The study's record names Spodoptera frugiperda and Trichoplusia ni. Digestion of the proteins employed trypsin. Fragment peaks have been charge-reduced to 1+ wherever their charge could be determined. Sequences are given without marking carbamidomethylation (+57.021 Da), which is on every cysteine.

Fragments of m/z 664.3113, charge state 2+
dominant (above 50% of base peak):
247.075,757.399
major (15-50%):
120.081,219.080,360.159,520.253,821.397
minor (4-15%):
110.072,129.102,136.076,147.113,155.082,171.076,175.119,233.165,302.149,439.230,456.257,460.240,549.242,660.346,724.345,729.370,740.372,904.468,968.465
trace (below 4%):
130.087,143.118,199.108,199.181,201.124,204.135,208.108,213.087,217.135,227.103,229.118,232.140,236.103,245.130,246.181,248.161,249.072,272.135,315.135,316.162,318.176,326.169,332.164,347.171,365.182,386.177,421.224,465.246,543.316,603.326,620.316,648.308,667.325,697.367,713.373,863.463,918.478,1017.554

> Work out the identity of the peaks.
[(175.119, "y1 +R"), (520.253, "y4 +PTM(ox)"), (667.325, "y5 +F"), (724.345, "y6 +G"), (821.397, "y7 +P"), (968.465, "y8 +F"), (247.075, "b2 +DM"), (360.159, "b3 +L"), (456.257, "y4-CH4SO"), (603.326, "y5-CH4SO"), (660.346, "y6-CH4SO"), (757.399, "y7-CH4SO"), (904.468, "y8-CH4SO"), (1017.554, "y9-CH4SO"), (219.080, "a2"), (332.164, "a3"), (155.082, "internal PG"), (199.108, "internal PT"), (217.135, "internal ML-CO"), (245.130, "internal ML"), (302.149, "internal FPG"), (120.081, "F immonium")]

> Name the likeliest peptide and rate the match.
DMLFPGFPTM(ox)R - firm